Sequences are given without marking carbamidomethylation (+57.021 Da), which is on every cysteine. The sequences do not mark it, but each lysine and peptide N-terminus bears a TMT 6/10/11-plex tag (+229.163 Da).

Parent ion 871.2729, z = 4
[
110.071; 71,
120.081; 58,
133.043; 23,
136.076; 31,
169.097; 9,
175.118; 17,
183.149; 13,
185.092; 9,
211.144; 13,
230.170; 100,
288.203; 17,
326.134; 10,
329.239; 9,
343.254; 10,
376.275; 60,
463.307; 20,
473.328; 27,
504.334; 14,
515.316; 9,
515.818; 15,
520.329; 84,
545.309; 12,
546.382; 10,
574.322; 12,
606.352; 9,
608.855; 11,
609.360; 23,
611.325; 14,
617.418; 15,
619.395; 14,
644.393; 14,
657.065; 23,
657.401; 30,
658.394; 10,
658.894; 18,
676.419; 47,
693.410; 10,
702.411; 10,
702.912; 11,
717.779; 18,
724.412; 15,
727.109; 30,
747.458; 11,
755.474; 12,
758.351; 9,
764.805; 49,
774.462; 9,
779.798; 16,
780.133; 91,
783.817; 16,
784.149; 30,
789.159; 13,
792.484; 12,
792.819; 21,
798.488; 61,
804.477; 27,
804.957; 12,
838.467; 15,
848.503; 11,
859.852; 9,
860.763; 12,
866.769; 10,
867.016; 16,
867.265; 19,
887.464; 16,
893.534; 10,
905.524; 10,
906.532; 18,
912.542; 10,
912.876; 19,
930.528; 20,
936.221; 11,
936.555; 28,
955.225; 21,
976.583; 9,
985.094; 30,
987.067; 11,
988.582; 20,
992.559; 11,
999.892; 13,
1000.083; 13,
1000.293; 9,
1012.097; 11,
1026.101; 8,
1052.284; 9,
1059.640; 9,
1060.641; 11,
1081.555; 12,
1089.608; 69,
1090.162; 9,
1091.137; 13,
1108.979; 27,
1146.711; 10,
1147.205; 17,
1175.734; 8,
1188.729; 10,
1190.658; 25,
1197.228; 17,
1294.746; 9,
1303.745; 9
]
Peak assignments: 230.170 -> intact tag, 520.329 -> y3, 1089.608 -> y10, 798.488 -> b17^3, 376.275 -> y1, 764.805 -> b16^3, 676.419 -> y5, 657.401 -> b13^3 isotope, 727.109 -> b15^3, 985.094 -> b13^2, 936.555 -> b22^3 isotope, 804.477 -> y7, 1190.658 -> y11, 609.360 -> PILTPS internal, 657.065 -> b13^3, 955.225 -> b23^3, 463.307 -> y2, 912.876 -> b21^3 isotope, 867.265 -> precursor-NH3^4 isotope, 1197.228 -> b17^2, 1147.205 -> b16^2 isotope, 867.016 -> precursor-NH3^4, 619.395 -> y4, 545.309 -> y10^2, 992.559 -> y9, 747.458 -> y6, 936.221 -> b22^3, 893.534 -> b20^3, 1146.711 -> b16^2, 912.542 -> b21^3, 905.524 -> y8, 866.769 -> precursor-H2O^4, 329.239 -> b1, 1090.162 -> b15^2, 1303.745 -> y12, 859.852 -> b19^3, 976.583 -> b13-NH3^2, 606.352 -> b8^2
ID: VIQLNREELSSLKPILTPSTGAGVGSK, almost certain
Chemical formula: C146[13C]12H272N37[15N]3O46 | Error: +3.9 ppm | Explained intensity: 48% | Cleavages seen: 15 of 26 | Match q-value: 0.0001 | Protein: Collagen alpha-3(VI) chain (Col6a3, E9PWQ3) | Taxon: Mus musculus | Order not fixed by the main ion series: I2-E8, L9-K13, P14-I15

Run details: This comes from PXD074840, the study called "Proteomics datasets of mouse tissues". Material from Mus musculus was analysed. Sample conditions: strain: C57BL/6N; sex: male and female mixed in TMT set. The digesting enzyme was trypsin. Note that the data were acquired on Orbitrap Exploris 240 with HCD fragmentation.